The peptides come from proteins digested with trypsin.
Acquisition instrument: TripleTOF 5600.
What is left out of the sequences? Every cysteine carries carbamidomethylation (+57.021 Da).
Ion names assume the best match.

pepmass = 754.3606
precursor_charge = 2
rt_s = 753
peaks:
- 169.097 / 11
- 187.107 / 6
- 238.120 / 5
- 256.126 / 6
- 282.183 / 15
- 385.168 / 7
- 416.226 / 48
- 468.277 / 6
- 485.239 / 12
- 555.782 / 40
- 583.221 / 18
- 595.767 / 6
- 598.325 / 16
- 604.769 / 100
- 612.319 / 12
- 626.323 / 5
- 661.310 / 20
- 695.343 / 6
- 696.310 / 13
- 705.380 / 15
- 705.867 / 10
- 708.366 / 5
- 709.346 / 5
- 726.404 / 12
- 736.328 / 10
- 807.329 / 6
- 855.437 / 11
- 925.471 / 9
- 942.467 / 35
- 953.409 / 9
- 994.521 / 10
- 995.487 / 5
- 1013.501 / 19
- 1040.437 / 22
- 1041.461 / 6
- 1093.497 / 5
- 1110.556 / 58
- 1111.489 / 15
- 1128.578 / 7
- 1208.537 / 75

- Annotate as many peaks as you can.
  169.097 → b2-H2O
187.107 → b2
282.183 → b3-H2O
416.226 → y4
468.277 → b5
485.239 → y5-H3PO4
555.782 → y11-H3PO4(2+)
583.221 → y5
595.767 → y11-H2O(2+)
598.325 → y6-H3PO4
604.769 → y11(2+)
612.319 → y12-H3PO4(2+)
661.310 → y12(2+)
696.310 → y6
705.380 → precursor-H3PO4(2+)
807.329 → y7-NH3
855.437 → y8-H3PO4
942.467 → y9-H3PO4
953.409 → y8
994.521 → b10-H3PO4
1013.501 → y10-H3PO4
1040.437 → y9
1110.556 → y11-H3PO4
1111.489 → y10
1208.537 → y11

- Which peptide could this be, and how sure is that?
  VSLPASEQLS(ph)PSGR
Reliability: fairly high

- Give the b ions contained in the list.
  b2 and b5.

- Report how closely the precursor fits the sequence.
  Theoretical m/z = 754.3612, thus error = -0.9 ppm.

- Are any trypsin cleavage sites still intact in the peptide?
  None.

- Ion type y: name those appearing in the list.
  y4, y5, y6, y8, y9, y10, y11 and y12.